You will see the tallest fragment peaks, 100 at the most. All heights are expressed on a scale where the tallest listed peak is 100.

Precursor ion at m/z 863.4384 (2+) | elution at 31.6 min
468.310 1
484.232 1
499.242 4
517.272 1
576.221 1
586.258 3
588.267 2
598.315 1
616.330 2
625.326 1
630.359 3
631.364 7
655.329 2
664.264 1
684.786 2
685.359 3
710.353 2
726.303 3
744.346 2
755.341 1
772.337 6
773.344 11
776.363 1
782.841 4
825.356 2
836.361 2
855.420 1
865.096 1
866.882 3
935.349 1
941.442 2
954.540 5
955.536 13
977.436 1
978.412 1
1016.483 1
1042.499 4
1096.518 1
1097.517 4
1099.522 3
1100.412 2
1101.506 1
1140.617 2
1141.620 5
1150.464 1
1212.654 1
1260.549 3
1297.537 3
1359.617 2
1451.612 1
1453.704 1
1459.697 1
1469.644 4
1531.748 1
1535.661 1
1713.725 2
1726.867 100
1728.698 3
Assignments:
| m/z | ion |
|---|---|
| 630.359 | y(6) |
| 954.540 | y(9) +PVQ |
| 1140.617 | y(10) +W |
| 586.258 | b(6) |
| 772.337 | b(7) +W |
| 1096.518 | b(10) +PVQ |
| 744.346 | a(7) |
ID: PVASC[Carbamidomethyl]AWPVQPGMVVK [uncertain, 60%]

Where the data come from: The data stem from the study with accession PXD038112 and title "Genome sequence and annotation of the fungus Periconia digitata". The sample under study is from Periconia digitata. Recorded for this sample: strain: Y3 (CNCM I-4278); material: mycelium. Peptides were generated by digestion with trypsin. Data were collected on timsTOF Pro.